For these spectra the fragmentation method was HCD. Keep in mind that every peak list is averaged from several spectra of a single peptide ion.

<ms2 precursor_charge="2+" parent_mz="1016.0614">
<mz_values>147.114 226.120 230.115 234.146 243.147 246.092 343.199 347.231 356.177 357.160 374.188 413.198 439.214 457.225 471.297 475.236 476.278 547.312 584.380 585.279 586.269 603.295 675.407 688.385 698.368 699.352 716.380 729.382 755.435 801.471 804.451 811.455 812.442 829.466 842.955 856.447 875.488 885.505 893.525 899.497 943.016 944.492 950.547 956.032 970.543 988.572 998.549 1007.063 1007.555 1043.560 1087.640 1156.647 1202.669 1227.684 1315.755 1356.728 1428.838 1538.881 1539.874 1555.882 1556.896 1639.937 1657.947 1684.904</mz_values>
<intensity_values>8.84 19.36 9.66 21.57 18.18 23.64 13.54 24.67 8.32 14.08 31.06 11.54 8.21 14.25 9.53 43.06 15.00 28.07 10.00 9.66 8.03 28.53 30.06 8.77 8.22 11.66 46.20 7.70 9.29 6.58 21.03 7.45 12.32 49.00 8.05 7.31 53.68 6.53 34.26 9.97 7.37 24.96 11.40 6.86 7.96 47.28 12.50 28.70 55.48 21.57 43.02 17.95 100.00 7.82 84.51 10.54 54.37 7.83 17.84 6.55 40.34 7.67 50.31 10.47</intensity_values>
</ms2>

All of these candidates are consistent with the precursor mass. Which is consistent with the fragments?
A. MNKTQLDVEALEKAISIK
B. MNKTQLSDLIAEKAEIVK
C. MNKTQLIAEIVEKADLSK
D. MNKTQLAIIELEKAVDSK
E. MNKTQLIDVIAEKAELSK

Select E (MNKTQLIDVIAEKAELSK).

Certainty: 99%
Marked peaks: y1+ = 147.11, int(TQ) = 230.12, y2+ = 234.15, int(NK) = 243.15, b2+ = 246.09, int(TQL) = 343.20, y3+ = 347.23, b3-H2O+ = 356.18, b3-NH3+ = 357.16, b3+ = 374.19, b4-H2O+ = 457.23, int(KTQL) = 471.30, b4+ = 475.24, y4+ = 476.28, y5+ = 547.31, b5-H2O+ = 585.28, b5-NH3+ = 586.27, b5+ = 603.30, y6+ = 675.41, a6+ = 688.39, b6-H2O+ = 698.37, b6-NH3+ = 699.35, b6+ = 716.38, a7+ = 801.47, y7+ = 804.45, b7-H2O+ = 811.46, b7-NH3+ = 812.44, b7+ = 829.47, b15++ = 842.96, y8+ = 875.49, y16++ = 893.53, b16++ = 899.50, b17++ = 943.02, b8+ = 944.49, y17++ = 950.55, y9+ = 988.57, prec-H2O++ = 1007.06, prec-NH3++ = 1007.56, b9+ = 1043.56, y10+ = 1087.64, b10+ = 1156.65, y11+ = 1202.67, b11+ = 1227.68, y12+ = 1315.76, b12+ = 1356.73, y13+ = 1428.84, y14-NH3+ = 1539.87, y14+ = 1556.90, y15-H2O+ = 1639.94, y15+ = 1657.95, b15+ = 1684.90